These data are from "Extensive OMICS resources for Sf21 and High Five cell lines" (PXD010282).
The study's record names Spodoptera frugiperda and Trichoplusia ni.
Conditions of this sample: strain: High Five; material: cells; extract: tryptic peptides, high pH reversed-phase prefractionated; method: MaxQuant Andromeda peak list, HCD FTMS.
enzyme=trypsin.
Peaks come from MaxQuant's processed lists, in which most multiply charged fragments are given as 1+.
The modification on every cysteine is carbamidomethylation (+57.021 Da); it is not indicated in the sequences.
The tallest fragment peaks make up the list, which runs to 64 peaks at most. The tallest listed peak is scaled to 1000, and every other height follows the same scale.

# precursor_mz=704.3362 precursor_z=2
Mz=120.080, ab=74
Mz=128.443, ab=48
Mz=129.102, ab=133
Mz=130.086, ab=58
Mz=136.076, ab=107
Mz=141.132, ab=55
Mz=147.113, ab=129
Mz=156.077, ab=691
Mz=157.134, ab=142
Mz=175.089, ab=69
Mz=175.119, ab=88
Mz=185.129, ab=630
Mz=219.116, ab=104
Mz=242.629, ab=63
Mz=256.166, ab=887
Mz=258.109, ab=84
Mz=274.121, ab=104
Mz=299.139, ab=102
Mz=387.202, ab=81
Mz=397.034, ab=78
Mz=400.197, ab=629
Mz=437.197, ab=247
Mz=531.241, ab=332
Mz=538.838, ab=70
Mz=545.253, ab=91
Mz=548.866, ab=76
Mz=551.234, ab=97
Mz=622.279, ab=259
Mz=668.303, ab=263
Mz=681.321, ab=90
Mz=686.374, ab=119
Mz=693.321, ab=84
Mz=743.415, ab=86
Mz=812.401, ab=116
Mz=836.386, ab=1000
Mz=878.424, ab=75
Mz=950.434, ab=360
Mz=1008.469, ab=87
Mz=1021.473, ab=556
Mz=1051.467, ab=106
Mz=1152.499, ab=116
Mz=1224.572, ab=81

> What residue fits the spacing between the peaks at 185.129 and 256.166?
The distance between the peaks is 71.037, which fits the residue mass of alanine (A), 71.037.

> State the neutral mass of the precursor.
Computed: 1406.658 Da. Method: (m/z − 1.00728) × 2.

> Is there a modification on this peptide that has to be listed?
No modification to report.

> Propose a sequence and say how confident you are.
LAAMANPAHMPFH, probability 0.99

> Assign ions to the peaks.
y7: 836.386
b3: 256.166
y1: 156.077
b2: 185.129
y3: 400.197
y9: 1021.473
y8: 950.434
y4: 531.241
y5: 668.303
internal PAHM: 437.197
a2: 157.134
y10: 1152.499
internal AAM: 274.121
internal PAHMPF: 681.321
b10: 1008.469
b4: 387.202
imm F: 120.080

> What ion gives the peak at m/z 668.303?
The peak at m/z 668.303 belongs to y5, i.e. the last 5 residues (HMPFH), charge 1+.